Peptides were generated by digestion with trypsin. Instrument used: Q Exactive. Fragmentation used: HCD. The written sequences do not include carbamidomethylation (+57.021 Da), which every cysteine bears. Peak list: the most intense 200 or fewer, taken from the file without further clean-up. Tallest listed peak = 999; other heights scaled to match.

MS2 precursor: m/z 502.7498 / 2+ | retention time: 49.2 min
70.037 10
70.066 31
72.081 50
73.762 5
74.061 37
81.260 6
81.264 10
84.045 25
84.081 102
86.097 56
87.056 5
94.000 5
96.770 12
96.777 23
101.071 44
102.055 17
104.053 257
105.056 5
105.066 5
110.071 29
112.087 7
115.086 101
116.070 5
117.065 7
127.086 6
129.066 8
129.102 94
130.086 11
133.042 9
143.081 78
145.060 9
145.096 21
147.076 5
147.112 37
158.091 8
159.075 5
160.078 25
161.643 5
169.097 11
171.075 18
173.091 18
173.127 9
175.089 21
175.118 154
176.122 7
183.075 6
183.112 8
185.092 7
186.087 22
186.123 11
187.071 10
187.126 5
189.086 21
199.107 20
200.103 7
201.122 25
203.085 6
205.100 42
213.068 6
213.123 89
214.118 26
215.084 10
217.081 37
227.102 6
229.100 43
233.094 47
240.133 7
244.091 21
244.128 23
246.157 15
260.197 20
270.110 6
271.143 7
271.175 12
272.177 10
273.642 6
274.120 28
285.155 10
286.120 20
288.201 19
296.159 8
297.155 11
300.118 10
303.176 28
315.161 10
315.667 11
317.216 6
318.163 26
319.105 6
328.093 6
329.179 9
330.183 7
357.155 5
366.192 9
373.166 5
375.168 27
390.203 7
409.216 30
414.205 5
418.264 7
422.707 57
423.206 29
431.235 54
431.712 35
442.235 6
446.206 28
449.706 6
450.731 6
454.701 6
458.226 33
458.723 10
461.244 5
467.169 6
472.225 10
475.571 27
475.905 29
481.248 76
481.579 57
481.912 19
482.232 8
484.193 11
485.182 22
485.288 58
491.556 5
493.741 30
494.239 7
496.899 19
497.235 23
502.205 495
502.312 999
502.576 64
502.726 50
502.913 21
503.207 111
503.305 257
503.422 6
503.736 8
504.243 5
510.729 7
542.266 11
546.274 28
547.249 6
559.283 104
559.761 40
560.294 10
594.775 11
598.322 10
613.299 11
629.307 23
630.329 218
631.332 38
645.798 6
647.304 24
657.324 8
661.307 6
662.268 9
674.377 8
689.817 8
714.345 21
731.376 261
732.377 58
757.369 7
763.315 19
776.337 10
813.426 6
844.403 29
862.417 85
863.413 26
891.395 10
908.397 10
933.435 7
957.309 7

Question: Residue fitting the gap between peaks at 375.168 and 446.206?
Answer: Delta = 71.038; match: alanine (A) (residue mass 71.037).

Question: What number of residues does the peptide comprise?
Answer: 9 amino acid residues.

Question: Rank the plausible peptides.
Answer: AAMTAQQQR - confident

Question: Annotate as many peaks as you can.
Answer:
74.06,T immonium
84.05,Q-NH3 immonium
101.07,Q immonium
104.05,M immonium
105.06,M immonium isotope
112.09,R-NH3 immonium
115.09,a(2)
143.08,b(2)
145.10,int(TA-CO)
158.09,y(1)-NH3
173.09,int(TA)
175.09,int(AM-CO)
175.12,y(1)
176.12,y(1) isotope
200.10,int(AQ)
203.09,int(AM)
205.10,int(MT-CO)
215.08,int(MT-H2O)
233.09,int(MT)
274.12,b(3)
303.18,y(2)
315.67,y(5)++
357.16,b(4)-H2O
366.19,y(6)++
375.17,b(4)
414.21,y(3)-NH3
422.71,y(7)-H2O++
423.21,y(7)-H2O++ isotope
431.24,y(3)
431.71,y(7)++
446.21,b(5)
458.23,y(8)-H2O++
493.74,parent-H2O++
494.24,parent-H2O++ isotope
542.27,y(4)-NH3
613.30,y(5)-NH3
630.33,y(5)
631.33,y(5) isotope
714.35,y(6)-NH3
731.38,y(6)
732.38,y(6) isotope
844.40,y(7)-H2O
862.42,y(7)

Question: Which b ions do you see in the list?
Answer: b2, b3, b4 and b5.

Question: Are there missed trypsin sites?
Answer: Count: 0.